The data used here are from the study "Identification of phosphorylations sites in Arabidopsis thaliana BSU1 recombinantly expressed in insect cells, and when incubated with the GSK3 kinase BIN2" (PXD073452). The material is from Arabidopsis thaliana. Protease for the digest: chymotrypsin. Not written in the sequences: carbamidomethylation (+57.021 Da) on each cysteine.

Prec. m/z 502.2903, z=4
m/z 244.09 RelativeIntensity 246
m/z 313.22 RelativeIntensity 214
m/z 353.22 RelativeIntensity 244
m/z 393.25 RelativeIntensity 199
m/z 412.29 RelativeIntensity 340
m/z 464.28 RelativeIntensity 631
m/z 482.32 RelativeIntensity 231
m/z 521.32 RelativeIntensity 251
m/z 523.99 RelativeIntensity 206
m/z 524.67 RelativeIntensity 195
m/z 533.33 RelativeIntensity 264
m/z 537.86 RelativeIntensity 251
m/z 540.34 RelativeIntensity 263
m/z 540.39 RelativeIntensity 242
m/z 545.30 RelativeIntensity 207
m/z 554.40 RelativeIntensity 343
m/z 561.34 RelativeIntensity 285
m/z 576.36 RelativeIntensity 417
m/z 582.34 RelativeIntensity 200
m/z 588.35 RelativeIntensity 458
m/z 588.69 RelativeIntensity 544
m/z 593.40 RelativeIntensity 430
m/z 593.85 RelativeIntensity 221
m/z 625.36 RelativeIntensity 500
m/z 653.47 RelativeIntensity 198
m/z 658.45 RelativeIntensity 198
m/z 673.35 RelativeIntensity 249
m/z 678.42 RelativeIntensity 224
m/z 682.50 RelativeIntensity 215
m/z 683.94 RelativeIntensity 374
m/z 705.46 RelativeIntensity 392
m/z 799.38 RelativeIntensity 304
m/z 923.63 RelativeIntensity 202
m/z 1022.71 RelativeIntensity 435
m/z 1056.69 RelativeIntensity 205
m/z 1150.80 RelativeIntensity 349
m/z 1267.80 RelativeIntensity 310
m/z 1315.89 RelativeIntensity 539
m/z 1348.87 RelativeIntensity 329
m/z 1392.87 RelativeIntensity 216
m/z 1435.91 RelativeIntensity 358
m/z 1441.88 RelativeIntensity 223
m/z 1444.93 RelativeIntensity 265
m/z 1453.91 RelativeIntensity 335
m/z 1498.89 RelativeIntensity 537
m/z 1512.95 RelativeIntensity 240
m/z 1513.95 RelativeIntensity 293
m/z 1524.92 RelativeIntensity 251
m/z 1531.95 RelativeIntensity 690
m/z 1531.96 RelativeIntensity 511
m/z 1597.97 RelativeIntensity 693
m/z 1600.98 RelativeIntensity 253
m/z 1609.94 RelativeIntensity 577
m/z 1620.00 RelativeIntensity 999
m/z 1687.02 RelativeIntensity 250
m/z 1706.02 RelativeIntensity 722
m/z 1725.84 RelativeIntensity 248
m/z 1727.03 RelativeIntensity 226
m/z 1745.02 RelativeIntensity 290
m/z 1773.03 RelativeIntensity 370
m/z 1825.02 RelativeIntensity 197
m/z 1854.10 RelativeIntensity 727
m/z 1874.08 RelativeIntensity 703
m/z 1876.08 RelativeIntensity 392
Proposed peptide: DQGSSSEKIQKLKIAKVF
Conf.: confident, 99%
Mods: none
Formula: C89H152N24O28
Monoisotopic mass: 2005.1208 Da
Precursor error: +5.6 ppm
Matched intensity: 34%
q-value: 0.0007
Measured neutral mass: 2005.132 Da
Residues the ladder does not order: D1-Q2, K8-I9, Q10-L12, K13-I14, K16-F18
Fragment assignments:
ion	m/z
b2	244.09
KIA internal	313.22
y3	393.25
IAKV internal	412.29
y4	464.28
y12^3	482.32
y9^2	537.86
y14^3	540.34
y16^3	588.35
y16^3 M+1	588.69
y11^2	658.45
y6	705.46
y11	1315.89
y12	1444.93
y13-H2O	1513.95
y13	1531.96
y14-H2O	1600.98
y15	1706.02
y16-H2O	1745.02
y17-NH3	1874.08